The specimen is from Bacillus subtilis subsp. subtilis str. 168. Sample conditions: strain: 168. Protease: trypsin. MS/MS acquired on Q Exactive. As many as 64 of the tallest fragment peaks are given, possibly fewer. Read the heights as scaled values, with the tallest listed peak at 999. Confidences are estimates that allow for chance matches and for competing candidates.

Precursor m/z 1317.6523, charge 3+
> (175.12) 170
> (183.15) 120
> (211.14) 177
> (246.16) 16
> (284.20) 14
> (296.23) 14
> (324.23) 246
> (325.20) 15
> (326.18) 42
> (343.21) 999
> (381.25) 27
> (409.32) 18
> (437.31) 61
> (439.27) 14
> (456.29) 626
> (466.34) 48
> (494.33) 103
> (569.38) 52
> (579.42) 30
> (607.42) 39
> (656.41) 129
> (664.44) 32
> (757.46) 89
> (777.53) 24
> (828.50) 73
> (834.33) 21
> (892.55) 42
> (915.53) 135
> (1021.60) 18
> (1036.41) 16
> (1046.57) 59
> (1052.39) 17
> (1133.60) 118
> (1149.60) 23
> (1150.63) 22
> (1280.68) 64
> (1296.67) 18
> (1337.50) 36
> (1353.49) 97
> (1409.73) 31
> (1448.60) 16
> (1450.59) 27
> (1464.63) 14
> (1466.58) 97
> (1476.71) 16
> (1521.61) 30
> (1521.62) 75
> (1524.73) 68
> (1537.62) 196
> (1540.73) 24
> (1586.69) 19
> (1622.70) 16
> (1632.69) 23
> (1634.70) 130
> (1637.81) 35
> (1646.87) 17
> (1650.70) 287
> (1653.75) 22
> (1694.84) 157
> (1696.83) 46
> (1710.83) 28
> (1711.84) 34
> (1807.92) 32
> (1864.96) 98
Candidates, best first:
  WVGMC[+71.0371]GEM[+15.9949]AGDEIAIPILLGLGLDEFSMSATSILPAR (probable, 85%)
  something unlisted (unlikely, 15%)
Neutral mass: 3949.935 Da
Interpreted peaks:
* 175.12 = y1
* 183.15 = int(IP-CO)
* 211.14 = int(IP)
* 246.16 = y2
* 284.20 = int(LLG)
* 324.23 = int(IPI)
* 325.20 = y3-H2O
* 326.18 = y3-NH3
* 343.21 = y3
* 437.31 = int(IPIL)
* 439.27 = y4-NH3
* 456.29 = y4
* 494.33 = int(PILLG)
* 569.38 = y5
* 607.42 = int(PILLGL)
* 656.41 = y6
* 757.46 = y7
* 828.50 = y8
* 834.33 = b7
* 915.53 = y9
* 1046.57 = y10
* 1052.39 = b9
* 1133.60 = y11
* 1280.68 = y12
* 1353.49 = b12
* 1409.73 = y13
* 1466.58 = b13
* 1524.73 = y14
* 1537.62 = b14
* 1586.69 = b15-CH4SO
* 1622.70 = a15
* 1632.69 = b15-H2O
* 1637.81 = y15
* 1650.70 = b15
* 1694.84 = y16
* 1807.92 = y17
* 1864.96 = y18